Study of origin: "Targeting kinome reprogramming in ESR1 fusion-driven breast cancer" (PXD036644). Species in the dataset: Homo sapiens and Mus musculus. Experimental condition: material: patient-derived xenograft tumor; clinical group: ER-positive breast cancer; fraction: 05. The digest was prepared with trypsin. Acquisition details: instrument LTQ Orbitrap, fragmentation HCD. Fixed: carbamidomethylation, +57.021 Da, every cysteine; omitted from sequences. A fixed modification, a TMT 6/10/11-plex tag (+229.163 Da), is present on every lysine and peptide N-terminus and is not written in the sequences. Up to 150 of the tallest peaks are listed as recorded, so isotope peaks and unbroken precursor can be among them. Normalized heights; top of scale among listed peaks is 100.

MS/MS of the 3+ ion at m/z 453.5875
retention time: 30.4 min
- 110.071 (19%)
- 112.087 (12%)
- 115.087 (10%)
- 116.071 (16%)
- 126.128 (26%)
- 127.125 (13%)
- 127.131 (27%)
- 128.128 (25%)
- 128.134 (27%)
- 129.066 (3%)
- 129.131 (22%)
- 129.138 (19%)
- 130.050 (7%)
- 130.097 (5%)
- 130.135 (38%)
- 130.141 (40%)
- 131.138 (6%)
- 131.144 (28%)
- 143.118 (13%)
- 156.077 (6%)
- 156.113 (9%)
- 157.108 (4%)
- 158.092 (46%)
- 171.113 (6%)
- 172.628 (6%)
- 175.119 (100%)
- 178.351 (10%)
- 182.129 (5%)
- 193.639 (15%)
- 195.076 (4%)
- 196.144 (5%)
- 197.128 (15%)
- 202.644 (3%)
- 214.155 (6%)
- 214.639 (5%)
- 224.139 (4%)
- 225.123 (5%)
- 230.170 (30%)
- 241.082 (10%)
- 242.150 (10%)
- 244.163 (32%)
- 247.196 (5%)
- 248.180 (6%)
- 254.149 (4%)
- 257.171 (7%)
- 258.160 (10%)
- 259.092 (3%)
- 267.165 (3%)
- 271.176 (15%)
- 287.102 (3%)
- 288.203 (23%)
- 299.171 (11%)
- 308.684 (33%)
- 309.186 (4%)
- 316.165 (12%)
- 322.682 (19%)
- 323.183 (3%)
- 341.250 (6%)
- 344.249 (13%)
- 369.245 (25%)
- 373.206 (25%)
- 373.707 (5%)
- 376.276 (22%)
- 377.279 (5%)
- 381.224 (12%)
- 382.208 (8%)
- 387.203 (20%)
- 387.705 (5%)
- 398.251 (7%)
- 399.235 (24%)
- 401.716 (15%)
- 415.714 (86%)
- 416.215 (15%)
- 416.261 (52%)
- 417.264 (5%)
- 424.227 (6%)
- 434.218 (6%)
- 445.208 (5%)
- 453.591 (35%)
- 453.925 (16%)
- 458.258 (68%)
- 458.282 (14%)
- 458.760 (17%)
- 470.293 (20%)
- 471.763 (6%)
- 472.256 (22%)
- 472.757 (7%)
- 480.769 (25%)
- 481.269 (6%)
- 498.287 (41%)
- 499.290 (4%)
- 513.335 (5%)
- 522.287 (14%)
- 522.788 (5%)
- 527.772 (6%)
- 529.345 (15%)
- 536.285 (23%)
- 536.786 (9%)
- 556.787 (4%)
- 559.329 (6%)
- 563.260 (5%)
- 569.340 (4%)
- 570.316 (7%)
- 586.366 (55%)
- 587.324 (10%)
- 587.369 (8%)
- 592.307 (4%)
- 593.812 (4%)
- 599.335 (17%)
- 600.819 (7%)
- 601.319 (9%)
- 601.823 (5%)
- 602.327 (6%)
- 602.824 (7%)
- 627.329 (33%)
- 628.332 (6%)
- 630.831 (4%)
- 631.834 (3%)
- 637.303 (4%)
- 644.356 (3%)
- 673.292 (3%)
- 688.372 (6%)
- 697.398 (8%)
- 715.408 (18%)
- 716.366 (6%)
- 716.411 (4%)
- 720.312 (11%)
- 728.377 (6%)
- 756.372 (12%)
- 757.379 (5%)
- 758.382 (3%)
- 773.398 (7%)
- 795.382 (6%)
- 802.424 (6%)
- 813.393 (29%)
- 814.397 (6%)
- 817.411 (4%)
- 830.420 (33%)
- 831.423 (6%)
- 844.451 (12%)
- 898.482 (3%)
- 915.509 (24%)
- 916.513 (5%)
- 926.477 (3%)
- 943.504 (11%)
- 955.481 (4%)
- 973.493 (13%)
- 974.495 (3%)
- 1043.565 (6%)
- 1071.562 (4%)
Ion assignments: 175.119 (y1+ +R) | 288.203 (y2+ +L) | 416.261 (y3+ +Q) | 529.345 (y4+ +L) | 586.366 (y5+ +G) | 715.408 (y6+ +E) | 844.451 (y7+ +E) | 973.493 (y8+ +E) | 193.639 (b1++ +R) | 258.160 (b2++ +E) | 644.356 (b3+ +E) | 322.682 (b3++) | 773.398 (b4+ +E) | 387.203 (b4++) | 830.420 (b5+ +G) | 415.714 (b5++) | 943.504 (b6+ +L) | 472.256 (b6++) | 1071.562 (b7+ +Q) | 536.285 (b7++) | 157.108 (y1-H2O+) | 158.092 (y1-NH3+) | 271.176 (y2-NH3+) | 398.251 (y3-H2O+) | 399.235 (y3-NH3+) | 569.340 (y5-NH3+) | 697.398 (y6-H2O+) | 955.481 (y8-H2O+) | 498.287 (b2-NH3+) | 627.329 (b3-NH3+) | 756.372 (b4-NH3+) | 813.393 (b5-NH3+) | 926.477 (b6-NH3+) | 527.772 (b7-NH3++) | 802.424 (a5+) | 915.509 (a6+) | 1043.565 (a7+) | 453.591 (p+++) | 143.118 (internal GL-CO) | 171.113 (internal GL) | 214.155 (internal LQ-CO) | 241.082 (internal EE-H2O) | 242.150 (internal LQ) | 259.092 (internal EE) | 299.171 (internal GLQ) | 112.087 (imm(R-NH3)) | 230.170 (intact tag) | 126.128 (tag reporter) | 127.125 (tag reporter) | 127.131 (tag reporter) | 128.128 (tag reporter) | 128.134 (tag reporter) | 129.131 (tag reporter) | 129.138 (tag reporter) | 130.135 (tag reporter) | 130.141 (tag reporter) | 131.138 (tag reporter) | 131.144 (tag reporter) | 323.183 (b3++ iso1) | 387.705 (b4++ iso1) | 416.215 (b5++ iso1) | 417.264 (y3+ iso1) | 453.925 (p+++ iso1) | 472.757 (b6++ iso1) | 499.290 (b2-NH3+ iso1) | 536.786 (b7++ iso1) | 587.369 (y5+ iso1) | 628.332 (b3-NH3+ iso1) | 716.411 (y6+ iso1) | 757.379 (b4-NH3+ iso1) | 758.382 (b4-NH3+ iso2) | 814.397 (b5-NH3+ iso1) | 831.423 (b5+ iso1) | 916.513 (a6+ iso1) | 974.495 (y8+ iso1)
Leading candidate: REEEGLQLR
Match confidence: weak, 45%
Next best: REEEGIQLR, weak, 45%
These differ only by I and L, which have the same mass.